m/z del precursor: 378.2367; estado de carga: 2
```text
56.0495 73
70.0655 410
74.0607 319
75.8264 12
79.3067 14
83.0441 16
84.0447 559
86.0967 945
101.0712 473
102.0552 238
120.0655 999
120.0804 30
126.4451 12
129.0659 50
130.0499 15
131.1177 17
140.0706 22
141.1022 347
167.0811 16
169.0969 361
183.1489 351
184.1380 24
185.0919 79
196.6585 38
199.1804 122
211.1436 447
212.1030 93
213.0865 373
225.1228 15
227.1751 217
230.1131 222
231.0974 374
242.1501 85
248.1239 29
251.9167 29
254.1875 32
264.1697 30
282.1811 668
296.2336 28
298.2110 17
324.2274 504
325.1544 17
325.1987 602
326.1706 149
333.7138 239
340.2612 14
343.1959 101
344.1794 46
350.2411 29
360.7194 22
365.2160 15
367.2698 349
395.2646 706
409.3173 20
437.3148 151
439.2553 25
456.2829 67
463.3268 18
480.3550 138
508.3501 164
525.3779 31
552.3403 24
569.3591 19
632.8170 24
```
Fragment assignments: 120.07 is y_1, 248.12 is y_2, 169.10 is b_2, 282.18 is b_3, 395.26 is b_4, 508.35 is b_5, 102.06 is y_1-H2O, 230.11 is y_2-H2O, 231.10 is y_2-NH3, 343.20 is y_3-H2O, 344.18 is y_3-NH3, 456.28 is y_4-H2O, 264.17 is b_3-H2O, 141.10 is a_2, 254.19 is a_3, 367.27 is a_4, 480.36 is a_5, 183.15 is int. PI-CO, 199.18 is int. II-CO, 211.14 is int. PI, 227.18 is int. II, 242.15 is int. LQ, 324.23 is int. PII, 340.26 is int. IIL, 437.31 is int. PIIL, 70.07 is imm P, 74.06 is imm T, 84.04 is imm Q-NH3, 86.10 is imm L/I, 101.07 is imm Q
Sequences that fit:
#1 APIILQT (confidence 95%)
Elemental formula: C35H62N8O10
Calculated monoisotopic mass: 754.4589 Da
Error: -0.1 ppm
Explained intensity: 81%
Neutral mass: 754.459 Da
Order not shown by the fragments: A1-P2

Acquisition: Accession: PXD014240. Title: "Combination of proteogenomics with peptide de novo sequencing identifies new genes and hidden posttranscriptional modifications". The sample originates from Sordaria macrospora. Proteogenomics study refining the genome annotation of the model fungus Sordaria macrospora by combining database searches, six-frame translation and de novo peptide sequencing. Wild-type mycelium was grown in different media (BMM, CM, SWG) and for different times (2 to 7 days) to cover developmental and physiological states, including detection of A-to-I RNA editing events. Experimental condition: strain: R19027 (wild type); genotype: wild type; genome: PRJNA391581; material: mycelium; time: 7 days; medium: BMM liquid medium; method: trypsin digestion, pH 8. Proteolysis: trypsin.